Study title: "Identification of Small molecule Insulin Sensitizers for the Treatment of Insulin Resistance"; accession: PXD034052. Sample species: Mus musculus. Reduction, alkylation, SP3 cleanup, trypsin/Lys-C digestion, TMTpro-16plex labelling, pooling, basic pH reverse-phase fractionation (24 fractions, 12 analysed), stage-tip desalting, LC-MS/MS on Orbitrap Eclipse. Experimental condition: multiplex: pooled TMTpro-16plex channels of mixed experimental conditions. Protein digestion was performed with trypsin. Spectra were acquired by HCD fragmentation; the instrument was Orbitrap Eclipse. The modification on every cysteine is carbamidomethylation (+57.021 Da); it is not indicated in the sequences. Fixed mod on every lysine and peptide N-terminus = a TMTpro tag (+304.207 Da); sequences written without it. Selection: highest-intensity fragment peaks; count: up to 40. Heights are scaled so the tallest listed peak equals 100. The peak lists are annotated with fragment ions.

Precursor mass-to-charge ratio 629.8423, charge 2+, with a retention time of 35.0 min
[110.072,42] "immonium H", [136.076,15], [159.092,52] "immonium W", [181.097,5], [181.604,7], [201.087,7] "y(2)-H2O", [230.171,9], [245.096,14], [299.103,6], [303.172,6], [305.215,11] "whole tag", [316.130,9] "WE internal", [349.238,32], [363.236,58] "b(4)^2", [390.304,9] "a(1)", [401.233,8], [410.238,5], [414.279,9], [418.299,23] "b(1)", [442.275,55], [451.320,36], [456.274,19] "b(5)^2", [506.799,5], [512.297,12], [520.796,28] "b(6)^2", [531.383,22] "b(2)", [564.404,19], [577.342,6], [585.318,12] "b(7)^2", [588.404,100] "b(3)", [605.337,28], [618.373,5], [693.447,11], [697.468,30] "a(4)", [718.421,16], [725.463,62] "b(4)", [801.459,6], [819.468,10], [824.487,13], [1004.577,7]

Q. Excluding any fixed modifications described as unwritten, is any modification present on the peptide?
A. No.

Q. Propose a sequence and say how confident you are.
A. LLGHWEEA, 99%

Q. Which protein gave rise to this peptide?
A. Hsc70-interacting protein (St13, Q99L47), residues 193 to 200.